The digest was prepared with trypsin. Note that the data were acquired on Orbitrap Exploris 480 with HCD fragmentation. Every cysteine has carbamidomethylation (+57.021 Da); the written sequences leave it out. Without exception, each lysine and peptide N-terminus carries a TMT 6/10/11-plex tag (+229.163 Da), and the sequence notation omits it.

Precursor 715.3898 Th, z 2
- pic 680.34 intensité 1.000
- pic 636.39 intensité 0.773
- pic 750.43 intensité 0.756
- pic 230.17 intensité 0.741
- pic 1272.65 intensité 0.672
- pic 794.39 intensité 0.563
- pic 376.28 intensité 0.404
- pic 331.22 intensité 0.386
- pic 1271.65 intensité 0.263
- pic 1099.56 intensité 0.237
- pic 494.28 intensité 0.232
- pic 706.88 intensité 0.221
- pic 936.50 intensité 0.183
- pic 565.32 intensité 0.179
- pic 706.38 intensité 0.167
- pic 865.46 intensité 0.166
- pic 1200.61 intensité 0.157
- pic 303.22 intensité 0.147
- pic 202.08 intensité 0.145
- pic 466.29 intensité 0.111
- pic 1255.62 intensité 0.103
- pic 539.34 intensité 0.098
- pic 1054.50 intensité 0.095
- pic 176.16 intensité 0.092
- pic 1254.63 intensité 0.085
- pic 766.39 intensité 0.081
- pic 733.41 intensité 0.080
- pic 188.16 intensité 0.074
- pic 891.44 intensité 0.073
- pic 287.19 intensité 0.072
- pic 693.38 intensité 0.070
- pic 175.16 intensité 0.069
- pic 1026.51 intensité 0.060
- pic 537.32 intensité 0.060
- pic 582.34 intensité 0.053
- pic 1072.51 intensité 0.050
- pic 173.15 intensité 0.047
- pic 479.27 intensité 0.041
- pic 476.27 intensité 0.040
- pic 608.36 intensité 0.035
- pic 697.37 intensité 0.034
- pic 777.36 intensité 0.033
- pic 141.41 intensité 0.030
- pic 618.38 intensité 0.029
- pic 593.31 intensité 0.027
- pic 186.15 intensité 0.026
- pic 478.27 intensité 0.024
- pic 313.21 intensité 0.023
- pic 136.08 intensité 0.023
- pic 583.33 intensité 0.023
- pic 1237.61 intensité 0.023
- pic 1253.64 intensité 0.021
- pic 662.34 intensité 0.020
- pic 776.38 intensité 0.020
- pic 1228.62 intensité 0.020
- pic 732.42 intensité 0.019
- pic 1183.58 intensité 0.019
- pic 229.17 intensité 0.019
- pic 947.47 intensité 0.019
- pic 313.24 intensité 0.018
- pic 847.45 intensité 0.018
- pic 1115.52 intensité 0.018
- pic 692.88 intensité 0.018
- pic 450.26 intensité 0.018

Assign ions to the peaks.
376.28 = y1; 539.34 = y2; 636.39 = y3; 750.43 = y4; 865.46 = y5; 936.50 = y6; 1099.56 = y7; 331.22 = b1; 494.28 = b2; 565.32 = b3; 680.34 = b4; 794.39 = b5; 891.44 = b6; 1054.50 = b7; 618.38 = y3-H2O; 732.42 = y4-H2O; 733.41 = y4-NH3; 847.45 = y5-H2O; 476.27 = b2-H2O; 662.34 = b4-H2O; 776.38 = b5-H2O; 777.36 = b5-NH3; 303.22 = a1; 466.29 = a2; 537.32 = a3; 766.39 = a5; 1026.51 = a7; 706.38 = precursor-H2O²⁺; 706.88 = precursor-NH3²⁺; 136.08 = Imm-Y; 230.17 = tag ion

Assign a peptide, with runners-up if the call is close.
TYADNPYK [almost certain]

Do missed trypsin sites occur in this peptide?
Zero.

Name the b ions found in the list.
b1, b2, b3, b4, b5, b6 and b7.

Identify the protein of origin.
Threonine--tRNA ligase (thrS, A0A1Z3W040, Chryseobacterium indologenes), residues 148 to 155.

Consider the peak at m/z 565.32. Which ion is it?
The m/z 565.32 peak is b3, meaning the first 3 residues (TYA), charge 1+.